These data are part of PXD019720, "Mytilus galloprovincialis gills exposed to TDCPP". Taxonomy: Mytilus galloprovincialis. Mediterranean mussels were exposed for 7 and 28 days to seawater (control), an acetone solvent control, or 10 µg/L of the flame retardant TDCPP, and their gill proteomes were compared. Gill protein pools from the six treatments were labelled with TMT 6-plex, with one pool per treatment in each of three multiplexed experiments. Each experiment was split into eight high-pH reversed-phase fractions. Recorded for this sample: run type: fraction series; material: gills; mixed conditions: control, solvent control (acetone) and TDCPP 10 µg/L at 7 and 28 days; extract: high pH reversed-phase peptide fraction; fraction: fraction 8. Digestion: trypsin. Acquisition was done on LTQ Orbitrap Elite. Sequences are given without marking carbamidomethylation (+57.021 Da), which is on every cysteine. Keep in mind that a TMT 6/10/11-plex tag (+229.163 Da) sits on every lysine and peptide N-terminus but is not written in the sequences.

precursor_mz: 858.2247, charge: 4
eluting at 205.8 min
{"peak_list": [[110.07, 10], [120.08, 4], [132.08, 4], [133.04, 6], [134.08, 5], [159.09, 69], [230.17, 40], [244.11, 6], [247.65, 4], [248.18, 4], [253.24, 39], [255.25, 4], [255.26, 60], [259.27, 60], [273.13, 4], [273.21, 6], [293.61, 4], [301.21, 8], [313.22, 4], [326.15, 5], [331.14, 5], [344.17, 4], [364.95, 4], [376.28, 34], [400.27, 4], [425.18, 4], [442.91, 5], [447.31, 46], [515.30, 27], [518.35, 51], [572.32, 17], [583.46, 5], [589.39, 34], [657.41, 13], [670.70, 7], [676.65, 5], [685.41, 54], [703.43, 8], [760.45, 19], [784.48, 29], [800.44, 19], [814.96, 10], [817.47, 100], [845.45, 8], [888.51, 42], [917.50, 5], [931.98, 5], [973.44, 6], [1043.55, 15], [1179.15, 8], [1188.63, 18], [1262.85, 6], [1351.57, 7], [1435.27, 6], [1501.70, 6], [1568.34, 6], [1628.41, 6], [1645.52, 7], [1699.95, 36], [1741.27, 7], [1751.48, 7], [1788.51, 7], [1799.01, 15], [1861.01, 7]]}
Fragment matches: y1 +K at 376.28; y2 +A at 447.31; y3 +A at 518.35; y4 +A at 589.39; y5 +N at 703.43; y6 +G at 760.45; y7 +G at 817.47; y8 +A at 888.51; y11 +GGW at 1188.63; b1 +A at 301.21; b2 +V at 400.27; b3 +D at 515.30; b4 +G at 572.32; b5 +I at 685.41; b6 +V at 784.48; b9 +GSD at 1043.55; b12^2+ +KID at 814.96; b13 +A at 1699.95; b14 +V at 1799.01; y7-NH3 at 800.44; a1 at 273.21; a5 at 657.41; GW internal at 244.11; CVA internal at 331.14; immonium C(cam) at 133.04; immonium W at 159.09; intact tag at 230.17
Best hit: AVDGIVGSDKIDAVLCVAGGWAGGNAAAK (prob. 99%)
Calculated mass: 3428.8695 Da
Bond coverage: 19 of 28
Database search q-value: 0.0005
Organism: Mytilus galloprovincialis